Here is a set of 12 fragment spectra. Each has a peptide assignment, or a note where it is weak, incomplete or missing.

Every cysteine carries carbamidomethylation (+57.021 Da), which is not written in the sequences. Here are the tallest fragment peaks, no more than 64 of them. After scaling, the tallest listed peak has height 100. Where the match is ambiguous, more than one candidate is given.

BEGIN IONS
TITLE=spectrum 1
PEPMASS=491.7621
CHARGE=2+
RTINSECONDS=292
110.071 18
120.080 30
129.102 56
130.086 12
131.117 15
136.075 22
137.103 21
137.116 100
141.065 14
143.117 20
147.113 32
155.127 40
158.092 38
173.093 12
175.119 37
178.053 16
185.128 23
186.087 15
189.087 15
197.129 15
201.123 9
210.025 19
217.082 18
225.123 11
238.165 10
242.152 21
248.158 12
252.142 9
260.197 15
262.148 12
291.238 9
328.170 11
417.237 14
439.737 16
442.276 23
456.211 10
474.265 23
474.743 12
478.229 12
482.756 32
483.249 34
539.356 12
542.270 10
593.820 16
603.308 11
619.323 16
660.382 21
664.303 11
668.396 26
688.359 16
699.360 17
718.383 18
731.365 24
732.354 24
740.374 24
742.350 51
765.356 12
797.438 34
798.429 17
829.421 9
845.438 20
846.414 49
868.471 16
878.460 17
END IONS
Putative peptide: NAEEFTK[Label:13C(6)15N(2)]K[Label:13C(6)15N(2)], fairly confident
Molecular formula: C30[13C]12H67N7[15N]4O15
Intensity explained: 29%
Order taken from the database: F5-T6
Annotation: 120.080 F immonium | 137.116 y1-H2O | 155.127 y1 | 158.092 a2 | 186.087 b2 | 291.238 y2 | 482.756 precursor-H2O^2 | 483.249 precursor-NH3^2 | 539.356 y4 | 668.396 y5 | 797.438 y6 | 868.471 y7

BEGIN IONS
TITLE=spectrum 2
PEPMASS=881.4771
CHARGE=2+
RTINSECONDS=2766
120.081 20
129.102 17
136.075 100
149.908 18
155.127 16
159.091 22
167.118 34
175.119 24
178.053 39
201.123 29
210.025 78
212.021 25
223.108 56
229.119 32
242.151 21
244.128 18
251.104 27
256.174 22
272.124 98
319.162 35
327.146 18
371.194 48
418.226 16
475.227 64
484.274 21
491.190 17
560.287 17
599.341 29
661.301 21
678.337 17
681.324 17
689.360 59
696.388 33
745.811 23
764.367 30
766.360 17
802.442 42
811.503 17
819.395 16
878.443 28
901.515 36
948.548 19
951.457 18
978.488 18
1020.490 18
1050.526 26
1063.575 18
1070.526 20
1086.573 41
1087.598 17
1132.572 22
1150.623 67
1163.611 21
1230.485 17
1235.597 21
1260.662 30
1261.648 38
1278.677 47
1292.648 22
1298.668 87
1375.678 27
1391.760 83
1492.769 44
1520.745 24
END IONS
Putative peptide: GDVVLQSDHVIETLTK[Label:13C(6)15N(2)], confident
Molecular formula: C70[13C]6H128N18[15N]2O27
Intensity explained: 35%
Order taken from the database: G1-V3, T13-L14
Annotation: 155.127 y1 | 244.128 a3 | 256.174 y2 | 272.124 b3 | 371.194 b4 | 484.274 b5 | 599.341 y5 | 696.388 y12^2 | 811.503 y7 | 948.548 y8 | 951.457 b9 | 1050.526 b10 | 1063.575 y9 | 1150.623 y10 | 1163.611 b11 | 1260.662 y11-H2O | 1261.648 y11-NH3 | 1278.677 y11 | 1292.648 b12 | 1375.678 b13-H2O | 1391.760 y12

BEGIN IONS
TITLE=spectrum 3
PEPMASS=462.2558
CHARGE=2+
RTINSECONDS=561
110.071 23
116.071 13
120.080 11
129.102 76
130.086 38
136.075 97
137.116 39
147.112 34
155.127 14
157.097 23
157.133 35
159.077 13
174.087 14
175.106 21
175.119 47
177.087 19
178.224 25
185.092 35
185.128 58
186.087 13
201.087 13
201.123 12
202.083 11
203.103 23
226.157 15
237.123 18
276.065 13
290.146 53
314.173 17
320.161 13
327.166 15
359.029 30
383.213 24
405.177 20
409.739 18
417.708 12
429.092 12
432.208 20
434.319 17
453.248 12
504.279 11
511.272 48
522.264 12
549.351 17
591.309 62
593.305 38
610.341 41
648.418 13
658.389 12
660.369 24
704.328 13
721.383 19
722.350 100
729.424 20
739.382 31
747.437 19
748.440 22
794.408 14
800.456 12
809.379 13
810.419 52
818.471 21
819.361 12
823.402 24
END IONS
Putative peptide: IAEVGAGGNK[Label:13C(6)15N(2)], confident
Molecular formula: C32[13C]6H66N10[15N]2O14
Intensity explained: 29%
Order taken from the database: G5-A6, G7-N9
Annotation: 137.116 y1-H2O | 155.127 y1 | 157.133 a2 | 185.128 b2 | 186.087 int GAG | 314.173 b3 | 383.213 y4 | 453.248 precursor-H2O^2 | 511.272 y6 | 610.341 y7 | 722.350 y8-NH3 | 739.382 y8 | 810.419 y9

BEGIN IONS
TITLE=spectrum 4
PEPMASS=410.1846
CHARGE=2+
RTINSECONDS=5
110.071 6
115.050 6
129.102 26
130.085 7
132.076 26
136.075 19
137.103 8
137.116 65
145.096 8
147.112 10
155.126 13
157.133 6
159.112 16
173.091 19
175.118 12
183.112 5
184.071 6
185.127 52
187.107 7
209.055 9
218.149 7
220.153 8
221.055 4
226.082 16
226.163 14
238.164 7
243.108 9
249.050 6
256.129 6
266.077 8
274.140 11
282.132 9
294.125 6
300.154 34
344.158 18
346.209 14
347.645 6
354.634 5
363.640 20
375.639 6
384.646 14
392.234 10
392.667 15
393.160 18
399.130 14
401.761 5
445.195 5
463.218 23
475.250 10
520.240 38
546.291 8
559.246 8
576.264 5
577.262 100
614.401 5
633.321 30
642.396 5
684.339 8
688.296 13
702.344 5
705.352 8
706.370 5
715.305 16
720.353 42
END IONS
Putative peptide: NQGGYDR[Label:13C(6)15N(4)], confident
Molecular formula: C26[13C]6H48N8[15N]4O13
Intensity explained: 35%
Order taken from the database: N1-Q2
Annotation: 136.075 Y immonium | 185.127 y1 | 226.082 b2-NH3 | 243.108 b2 | 300.154 y2 | 344.158 y6-H2O^2 | 463.218 y3 | 520.240 y4 | 559.246 y5-H2O | 577.262 y5 | 688.296 y6-NH3

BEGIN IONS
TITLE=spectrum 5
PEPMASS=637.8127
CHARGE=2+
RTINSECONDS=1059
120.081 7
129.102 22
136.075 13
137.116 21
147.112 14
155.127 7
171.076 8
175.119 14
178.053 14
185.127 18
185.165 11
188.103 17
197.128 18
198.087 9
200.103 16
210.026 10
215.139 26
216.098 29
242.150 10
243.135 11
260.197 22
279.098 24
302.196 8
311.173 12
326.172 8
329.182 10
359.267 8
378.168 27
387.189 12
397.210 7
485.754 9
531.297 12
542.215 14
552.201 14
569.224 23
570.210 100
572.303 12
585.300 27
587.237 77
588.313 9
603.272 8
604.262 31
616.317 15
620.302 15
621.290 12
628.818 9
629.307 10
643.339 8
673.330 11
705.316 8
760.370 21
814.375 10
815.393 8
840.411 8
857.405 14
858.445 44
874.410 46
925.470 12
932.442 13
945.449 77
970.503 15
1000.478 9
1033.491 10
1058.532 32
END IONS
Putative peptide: unassigned

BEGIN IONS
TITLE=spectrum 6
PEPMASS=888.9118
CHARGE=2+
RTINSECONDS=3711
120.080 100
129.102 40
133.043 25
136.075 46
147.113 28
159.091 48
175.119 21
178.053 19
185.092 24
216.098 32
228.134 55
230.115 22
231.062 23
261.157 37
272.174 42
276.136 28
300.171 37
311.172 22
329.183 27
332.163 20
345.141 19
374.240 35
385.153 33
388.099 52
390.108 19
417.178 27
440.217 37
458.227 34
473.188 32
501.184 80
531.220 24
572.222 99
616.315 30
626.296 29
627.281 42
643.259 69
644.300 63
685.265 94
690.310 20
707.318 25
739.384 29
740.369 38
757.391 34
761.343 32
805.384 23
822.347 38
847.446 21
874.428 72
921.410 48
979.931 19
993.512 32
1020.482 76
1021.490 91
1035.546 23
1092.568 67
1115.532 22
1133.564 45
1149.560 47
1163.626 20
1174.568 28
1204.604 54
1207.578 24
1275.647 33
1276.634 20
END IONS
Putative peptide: QLCDN[Ammonia-loss]AGFDATNILNK, doubtful / Q[Ammonia-loss]LCDNAGFDATNILNK, doubtful
These differ only in where the modification sits.
Annotation for the first candidate: 120.080 F immonium | 129.102 y1-H2O | 133.043 C(cam) immonium | 147.113 y1 | 261.157 y2 | 374.240 y3 | 385.153 b3-NH3 | 685.265 b6 | 1035.546 y9 | 1092.568 y10

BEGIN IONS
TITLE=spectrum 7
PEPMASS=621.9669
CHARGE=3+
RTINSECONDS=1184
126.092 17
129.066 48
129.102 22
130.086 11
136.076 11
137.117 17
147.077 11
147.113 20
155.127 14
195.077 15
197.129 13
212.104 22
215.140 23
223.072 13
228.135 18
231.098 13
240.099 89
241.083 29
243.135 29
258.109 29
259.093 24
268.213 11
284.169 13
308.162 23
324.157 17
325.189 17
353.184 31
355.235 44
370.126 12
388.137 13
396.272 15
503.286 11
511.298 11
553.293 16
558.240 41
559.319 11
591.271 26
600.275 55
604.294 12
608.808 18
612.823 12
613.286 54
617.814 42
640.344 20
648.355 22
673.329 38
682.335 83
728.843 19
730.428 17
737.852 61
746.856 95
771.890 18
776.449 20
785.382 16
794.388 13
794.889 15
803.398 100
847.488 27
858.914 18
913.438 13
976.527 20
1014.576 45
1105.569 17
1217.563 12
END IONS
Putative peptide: QKNEEEEQEAKMELK at M+1, leaning
Annotation: 129.102 y1-H2O | 130.086 y1-NH3 | 147.113 y1 | 553.293 y9^2 | 608.808 y10-H2O^2 | 617.814 y10^2 | 673.329 y11-H2O^2 | 682.335 y11^2 | 728.843 b12-H2O^2 | 737.852 y12-H2O^2 | 746.856 y12^2 | 858.914 y14-H2O^2 | 976.527 y8 | 1105.569 y9

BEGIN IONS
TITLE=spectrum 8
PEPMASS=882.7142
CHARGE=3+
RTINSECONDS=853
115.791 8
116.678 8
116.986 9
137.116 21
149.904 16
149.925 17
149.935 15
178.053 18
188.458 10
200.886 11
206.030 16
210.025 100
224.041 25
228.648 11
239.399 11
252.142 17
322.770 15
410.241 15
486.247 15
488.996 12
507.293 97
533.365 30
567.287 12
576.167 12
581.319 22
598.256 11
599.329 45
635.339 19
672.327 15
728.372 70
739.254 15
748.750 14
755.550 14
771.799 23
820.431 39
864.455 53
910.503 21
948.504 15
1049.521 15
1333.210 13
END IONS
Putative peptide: EDGNEEDK[Label:13C(6)15N(2)]ENQGDETQGQQPPQR[Label:13C(6)15N(4)], fairly confident
Molecular formula: C90[13C]12H158N28[15N]6O48
Intensity explained: 22%
Order taken from the database: E1-E14, G17-Q18, P21-R23
Annotation: 410.241 y3 | 507.293 y4 | 635.339 y5 | 820.431 y7 | 948.504 y8 | 1049.521 y9

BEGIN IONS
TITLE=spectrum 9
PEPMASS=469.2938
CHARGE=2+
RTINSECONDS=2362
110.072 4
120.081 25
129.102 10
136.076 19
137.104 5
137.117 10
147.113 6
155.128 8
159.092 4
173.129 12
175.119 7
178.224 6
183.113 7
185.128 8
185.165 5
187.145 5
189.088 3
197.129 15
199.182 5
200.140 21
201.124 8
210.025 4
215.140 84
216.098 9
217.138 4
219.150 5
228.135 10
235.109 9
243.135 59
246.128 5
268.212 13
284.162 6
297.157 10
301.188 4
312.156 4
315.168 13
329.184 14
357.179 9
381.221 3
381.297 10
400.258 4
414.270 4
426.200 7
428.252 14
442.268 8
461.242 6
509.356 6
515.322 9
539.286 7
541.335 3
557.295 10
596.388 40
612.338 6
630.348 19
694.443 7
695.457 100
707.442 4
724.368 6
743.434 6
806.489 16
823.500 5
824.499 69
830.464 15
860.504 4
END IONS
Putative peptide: IEVSQLLK[Label:13C(6)15N(2)], fairly confident
Molecular formula: C36[13C]6H76N8[15N]2O13
Intensity explained: 59%
Order taken from the database: none
Annotation: 137.117 y1-H2O | 155.128 y1 | 215.140 a2 | 216.098 int SQ | 243.135 b2 | 268.212 y2 | 297.157 int VSQ-H2O | 315.168 int VSQ | 329.184 int SQL | 381.297 y3 | 428.252 int VSQL | 442.268 int SQLL | 509.356 y4 | 539.286 b5-H2O | 557.295 b5 | 596.388 y5 | 695.457 y6 | 806.489 y7-H2O | 824.499 y7

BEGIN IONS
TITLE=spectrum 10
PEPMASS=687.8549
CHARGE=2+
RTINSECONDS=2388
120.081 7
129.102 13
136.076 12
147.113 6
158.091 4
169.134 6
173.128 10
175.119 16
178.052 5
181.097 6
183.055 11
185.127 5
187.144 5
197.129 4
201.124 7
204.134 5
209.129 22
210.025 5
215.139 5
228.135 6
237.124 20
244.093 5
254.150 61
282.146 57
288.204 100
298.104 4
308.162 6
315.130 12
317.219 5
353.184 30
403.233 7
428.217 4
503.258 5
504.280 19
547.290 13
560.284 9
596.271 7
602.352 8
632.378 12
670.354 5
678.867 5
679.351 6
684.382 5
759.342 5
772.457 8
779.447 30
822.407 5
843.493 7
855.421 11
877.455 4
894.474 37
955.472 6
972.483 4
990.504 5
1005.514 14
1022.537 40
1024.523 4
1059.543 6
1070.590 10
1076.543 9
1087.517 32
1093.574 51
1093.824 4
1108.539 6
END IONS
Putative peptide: none found

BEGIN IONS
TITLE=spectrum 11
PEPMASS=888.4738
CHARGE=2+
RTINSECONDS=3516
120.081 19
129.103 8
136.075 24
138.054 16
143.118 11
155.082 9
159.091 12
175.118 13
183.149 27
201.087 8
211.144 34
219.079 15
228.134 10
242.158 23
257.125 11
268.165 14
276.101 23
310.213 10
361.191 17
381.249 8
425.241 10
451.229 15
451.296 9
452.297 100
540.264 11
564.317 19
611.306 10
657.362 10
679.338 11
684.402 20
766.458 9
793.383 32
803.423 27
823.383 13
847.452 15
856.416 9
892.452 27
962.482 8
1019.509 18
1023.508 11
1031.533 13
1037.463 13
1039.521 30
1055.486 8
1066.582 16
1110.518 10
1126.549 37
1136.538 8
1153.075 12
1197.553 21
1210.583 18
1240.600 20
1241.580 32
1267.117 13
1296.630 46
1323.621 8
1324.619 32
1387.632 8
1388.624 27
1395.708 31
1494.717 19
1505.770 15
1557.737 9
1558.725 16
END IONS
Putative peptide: GLPLVDDGGWNTVPISK[Label:13C(6)15N(2)], confident
Molecular formula: C74[13C]6H126N18[15N]2O25
Intensity explained: 28%
Order taken from the database: G1-L2, G8-W10, N11-V13, P14-I15, S16-K17
Annotation: 143.118 a2 | 159.091 W immonium | 242.158 y2 | 268.165 b3 | 310.213 int PLV | 381.249 b4 | 425.241 int PLVD | 452.297 y4 | 540.264 int PLVDD | 766.458 y7 | 803.423 y15^2 | 1066.582 y10 | 1296.630 y12 | 1395.708 y13

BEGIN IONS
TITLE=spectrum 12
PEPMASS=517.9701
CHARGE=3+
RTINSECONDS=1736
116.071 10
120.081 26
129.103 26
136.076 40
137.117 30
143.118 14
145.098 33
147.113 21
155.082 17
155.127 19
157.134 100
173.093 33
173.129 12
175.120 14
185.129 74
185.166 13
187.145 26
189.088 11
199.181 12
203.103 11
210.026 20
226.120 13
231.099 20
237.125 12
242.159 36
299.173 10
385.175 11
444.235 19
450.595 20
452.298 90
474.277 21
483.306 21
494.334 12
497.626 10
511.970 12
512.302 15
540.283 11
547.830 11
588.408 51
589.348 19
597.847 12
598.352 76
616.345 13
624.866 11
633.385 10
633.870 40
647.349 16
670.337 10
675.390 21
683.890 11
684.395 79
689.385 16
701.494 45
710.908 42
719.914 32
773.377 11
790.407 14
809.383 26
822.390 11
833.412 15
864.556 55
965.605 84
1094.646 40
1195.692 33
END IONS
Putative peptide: LATATETYIK[Label:13C(6)15N(2)]PISK[Label:13C(6)15N(2)], confident
Molecular formula: C58[13C]12H118N12[15N]4O22
Intensity explained: 71%
Order taken from the database: P11-I12
Annotation: 136.076 Y immonium | 137.117 y1-H2O | 145.098 int AT-CO | 155.082 int AT-H2O | 155.127 y1 | 157.134 a2 | 173.093 int AT | 185.129 b2 | 203.103 int TE-CO | 231.099 int TE | 242.159 y2 | 452.298 y4 | 483.306 y8^2 | 511.970 precursor-H2O^3 | 512.302 precursor-NH3^3 | 547.830 y9^2 | 588.408 y5 | 589.348 y10-H2O^2 | 598.352 y10^2 | 624.866 y11-H2O^2 | 633.870 y11^2 | 675.390 y12-H2O^2 | 684.395 y12^2 | 701.494 y6 | 710.908 y13-H2O^2 | 719.914 y13^2 | 833.412 b8-H2O | 864.556 y7 | 965.605 y8 | 1094.646 y9 | 1195.692 y10

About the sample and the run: The sample comes from Homo sapiens. The study asks how the stress granule nucleator G3BP1 partitions mRNAs and proteins under arsenite-induced oxidative stress in prostate cancer PC-3 cells. For proteomics, APEX proximity labelling compared heavy SILAC cells expressing APEX-G3BP1 with light SILAC cells expressing empty APEX vector, with or without arsenite. Biotinylated proteins were pulled down with streptavidin and the light and heavy samples were mixed per run. Recorded for this sample: strain: PC-3; material: cells; extract: streptavidin pull-down of APEX-biotinylated proteins; silac mix: light empty-vector APEX control and heavy APEX-G3BP1. enzyme=trypsin. Recorded with HCD fragmentation (instrument: Orbitrap Fusion Lumos).